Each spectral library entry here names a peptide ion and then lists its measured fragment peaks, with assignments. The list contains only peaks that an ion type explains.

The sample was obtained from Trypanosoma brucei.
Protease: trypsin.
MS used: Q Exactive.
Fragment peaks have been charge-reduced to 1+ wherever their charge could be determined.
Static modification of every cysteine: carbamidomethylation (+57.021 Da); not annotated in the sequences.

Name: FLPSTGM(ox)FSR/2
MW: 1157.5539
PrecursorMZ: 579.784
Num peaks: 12
104.0534 7 imm M
120.0812 60 imm F
175.1193 22 y(1)
233.1652 38 a(2)
261.1607 6 b(2)
613.2759 10 y(5)
650.3239 11 y(6)-CH4SO
714.3246 21 y(6)
737.3585 20 y(7)-CH4SO
801.3558 33 y(7)
834.4115 64 y(8)-CH4SO
898.4108 100 y(8)
Probability correct: 99%